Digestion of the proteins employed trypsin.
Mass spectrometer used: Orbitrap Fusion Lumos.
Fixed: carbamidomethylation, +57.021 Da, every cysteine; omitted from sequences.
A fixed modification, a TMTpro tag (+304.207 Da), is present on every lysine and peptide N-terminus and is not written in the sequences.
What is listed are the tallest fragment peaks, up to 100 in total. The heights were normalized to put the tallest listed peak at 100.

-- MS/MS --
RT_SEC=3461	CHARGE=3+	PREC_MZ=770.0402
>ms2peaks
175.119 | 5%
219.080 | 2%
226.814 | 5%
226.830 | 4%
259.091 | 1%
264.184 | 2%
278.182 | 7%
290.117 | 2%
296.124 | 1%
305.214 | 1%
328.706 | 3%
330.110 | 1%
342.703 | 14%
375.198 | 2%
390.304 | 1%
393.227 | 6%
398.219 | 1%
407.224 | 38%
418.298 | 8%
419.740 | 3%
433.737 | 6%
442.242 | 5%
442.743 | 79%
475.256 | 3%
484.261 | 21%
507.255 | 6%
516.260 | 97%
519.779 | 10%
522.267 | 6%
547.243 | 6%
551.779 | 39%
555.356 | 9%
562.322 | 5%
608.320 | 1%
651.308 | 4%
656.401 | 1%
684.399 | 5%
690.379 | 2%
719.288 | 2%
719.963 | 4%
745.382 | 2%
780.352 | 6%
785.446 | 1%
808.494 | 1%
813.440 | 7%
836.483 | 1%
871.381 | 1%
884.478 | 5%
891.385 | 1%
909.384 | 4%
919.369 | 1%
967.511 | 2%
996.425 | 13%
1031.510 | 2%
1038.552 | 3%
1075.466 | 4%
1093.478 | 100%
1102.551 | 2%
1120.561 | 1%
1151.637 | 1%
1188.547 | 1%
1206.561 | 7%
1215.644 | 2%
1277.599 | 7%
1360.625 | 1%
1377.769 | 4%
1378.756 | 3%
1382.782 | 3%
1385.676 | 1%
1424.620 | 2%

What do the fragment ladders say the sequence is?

Precursor record: m/z 770.0402 | charge 3+ | neutral mass 2307.099 Da.

y ions, from the C-terminus, starting at water plus a proton (19.018):
y1 175.119: +156.101 = R
y3 375.198: +200.079 = maybe A + E; order not shown
y4 522.267: +147.069 = F
y5 651.308: +129.041 = E
y6 780.352: +129.044 = E
y8 996.425: +216.073 = maybe D + T, or E + S; order not shown
y9 1093.478: +97.053 = P
y10 1206.561: +113.083 = L/I
y11 1277.599: +71.038 = A
Gap from the last y ion to MH+: 1030.51 = a stretch that the mass alone does not identify

From a start of one proton (1.007), the b ions read from the N-terminal end:
b1 418.298: +417.291 = L/I with the terminal +304.21
b2 555.356: +137.058 = H
b3 684.399: +129.043 = E
b4 813.440: +129.041 = E
b5 884.478: +71.038 = A
b6 1031.510: +147.032 = M(+15.99)
b7 1102.551: +71.041 = A
b8 1215.644: +113.093 = L/I

Sequence with mass gaps: LHEEAM(ox)ALP[gap 216.073]EEF[gap 200.079]R. Read L as L or I.

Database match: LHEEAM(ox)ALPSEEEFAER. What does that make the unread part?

216.073 = SE (calculated 216.075)
200.079 = AE (calculated 200.080)
Calculated mass 2307.101 Da; observed 2307.099 Da.

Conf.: 99%
Matched peaks: y1 175.119, y3 375.198, y4 522.267, y5 651.308, y6 780.352, y8 996.425, y9 1093.478, y9^2 547.243, y10 1206.561, y11 1277.599, b1 418.298, b2 555.356, b2^2 278.182, b3 684.399, b3^2 342.703, b4 813.440, b4^2 407.224, b5 884.478, b5^2 442.743, b6 1031.510, b6^2 516.260, b7 1102.551, b7^2 551.779, b8 1215.644, b8^2 608.320, y7-18 891.385, y9-18 1075.466, y10-18 1188.547, b4-18^2 398.219, b5-18^2 433.737, b6-64 967.511, b6-18^2 507.255, b7-64 1038.552, b8-64 1151.637, a1 390.304, a3 656.401, a4 785.446, internal AM(ox) 219.080, internal EE 259.091, internal AM(ox)A 290.117, internal PSEEEF 719.288, cleaved tag 305.214